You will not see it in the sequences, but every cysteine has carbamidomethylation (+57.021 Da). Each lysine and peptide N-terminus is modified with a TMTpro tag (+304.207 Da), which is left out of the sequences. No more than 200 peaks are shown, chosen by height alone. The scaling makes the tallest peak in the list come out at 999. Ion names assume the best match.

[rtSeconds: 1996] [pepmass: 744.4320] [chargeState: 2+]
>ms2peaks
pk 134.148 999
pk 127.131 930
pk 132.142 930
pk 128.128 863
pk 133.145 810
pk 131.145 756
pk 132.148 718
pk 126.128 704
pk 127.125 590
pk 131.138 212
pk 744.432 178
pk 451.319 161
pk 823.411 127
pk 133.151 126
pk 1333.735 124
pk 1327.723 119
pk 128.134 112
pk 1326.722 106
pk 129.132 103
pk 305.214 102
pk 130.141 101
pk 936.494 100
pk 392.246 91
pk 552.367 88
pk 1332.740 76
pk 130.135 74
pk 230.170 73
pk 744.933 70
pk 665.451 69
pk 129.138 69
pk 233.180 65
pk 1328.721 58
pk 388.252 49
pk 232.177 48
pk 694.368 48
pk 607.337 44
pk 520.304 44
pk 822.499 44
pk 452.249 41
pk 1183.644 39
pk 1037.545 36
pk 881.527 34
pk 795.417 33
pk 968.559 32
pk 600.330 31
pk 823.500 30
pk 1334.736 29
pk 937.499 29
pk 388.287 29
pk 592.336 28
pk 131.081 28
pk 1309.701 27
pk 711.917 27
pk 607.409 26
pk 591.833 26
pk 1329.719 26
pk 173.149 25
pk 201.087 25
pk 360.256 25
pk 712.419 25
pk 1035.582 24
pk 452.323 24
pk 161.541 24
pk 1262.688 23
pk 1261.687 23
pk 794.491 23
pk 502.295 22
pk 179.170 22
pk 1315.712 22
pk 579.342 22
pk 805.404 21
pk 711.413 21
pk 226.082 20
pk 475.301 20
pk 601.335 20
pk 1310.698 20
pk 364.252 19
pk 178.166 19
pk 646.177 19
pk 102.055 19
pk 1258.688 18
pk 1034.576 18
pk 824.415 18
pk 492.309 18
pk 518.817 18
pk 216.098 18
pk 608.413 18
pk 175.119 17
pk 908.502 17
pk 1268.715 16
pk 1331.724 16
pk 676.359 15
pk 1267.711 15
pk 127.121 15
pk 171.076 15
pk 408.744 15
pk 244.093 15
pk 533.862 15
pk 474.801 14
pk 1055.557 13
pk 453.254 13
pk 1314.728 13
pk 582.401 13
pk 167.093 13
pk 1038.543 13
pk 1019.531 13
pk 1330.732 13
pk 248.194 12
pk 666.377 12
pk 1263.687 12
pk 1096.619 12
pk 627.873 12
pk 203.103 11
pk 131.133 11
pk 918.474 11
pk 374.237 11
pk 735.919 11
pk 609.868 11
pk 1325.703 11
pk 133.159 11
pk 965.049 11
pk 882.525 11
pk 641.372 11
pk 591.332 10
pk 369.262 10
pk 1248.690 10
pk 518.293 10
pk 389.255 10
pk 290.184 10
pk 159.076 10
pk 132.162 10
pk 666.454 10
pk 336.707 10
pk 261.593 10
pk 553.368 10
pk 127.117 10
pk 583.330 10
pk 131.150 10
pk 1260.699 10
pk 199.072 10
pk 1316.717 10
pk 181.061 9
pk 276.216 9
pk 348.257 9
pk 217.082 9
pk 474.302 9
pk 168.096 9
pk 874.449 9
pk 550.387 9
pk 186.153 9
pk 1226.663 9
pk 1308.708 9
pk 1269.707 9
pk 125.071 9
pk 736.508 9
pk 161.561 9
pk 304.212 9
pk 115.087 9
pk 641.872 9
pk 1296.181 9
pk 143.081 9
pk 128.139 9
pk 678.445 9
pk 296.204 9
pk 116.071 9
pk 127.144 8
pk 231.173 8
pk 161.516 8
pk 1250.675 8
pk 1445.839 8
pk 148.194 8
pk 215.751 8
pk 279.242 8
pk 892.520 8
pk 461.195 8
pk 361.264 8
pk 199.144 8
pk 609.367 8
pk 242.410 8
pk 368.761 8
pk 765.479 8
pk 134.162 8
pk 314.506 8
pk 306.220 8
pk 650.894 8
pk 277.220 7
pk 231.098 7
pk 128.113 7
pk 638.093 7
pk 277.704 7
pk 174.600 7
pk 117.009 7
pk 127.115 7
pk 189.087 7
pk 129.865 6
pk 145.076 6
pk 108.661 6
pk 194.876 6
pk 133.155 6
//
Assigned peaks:
- 102.055: imm. E
- 126.128: reporter
- 127.121: reporter
- 127.125: reporter
- 127.131: reporter
- 128.128: reporter
- 128.134: reporter
- 128.139: reporter
- 129.132: reporter
- 129.138: reporter
- 130.135: reporter
- 130.141: reporter
- 131.133: reporter
- 131.138: reporter
- 131.145: reporter
- 131.150: reporter
- 132.142: reporter
- 132.148: reporter
- 133.145: reporter
- 133.151: reporter
- 133.155: reporter
- 134.148: reporter
- 305.214: tag ion
- 306.220: tag ion iso1
- 364.252: a1
- 392.246: b1
- 451.319: y1
- 452.323: y1 iso1
- 492.309: a2
- 502.295: b2-H2O
- 520.304: b2
- 552.367: y2
- 553.368: y2 iso1
- 579.342: a3
- 607.337: b3
- 665.451: y3
- 666.377: a4
- 666.454: y3 iso1
- 676.359: b4-H2O
- 694.368: b4
- 735.919: p-NH3++
- 744.432: p++
- 744.933: p++ iso1
- 794.491: y4
- 795.417: a5
- 805.404: b5-H2O
- 823.411: b5
- 824.415: b5 iso1
- 881.527: y5
- 882.525: y5 iso1
- 908.502: a6
- 936.494: b6
- 937.499: b6 iso1
- 968.559: y6
- 1019.531: b7-H2O
- 1037.545: b7
- 1038.543: b7 iso1
- 1096.619: y7
Suggested sequence: SQSSELTK
Assignment confidence: 0.99
Elemental formula: C51[13C]14H112N12[15N]4O22 | Error: +0.4 ppm | Explained intensity: 79% | Backbone bonds with an ion: 7 of 7 | Protein match: HBS1-like protein (HBS1L, Q9Y450) | Organism: Homo sapiens | Order not fixed by the main ion series: none

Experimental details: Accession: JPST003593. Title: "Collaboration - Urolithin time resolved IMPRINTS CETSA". organism=Homo sapiens. Enzyme: trypsin. Acquisition: HCD on Q Exactive.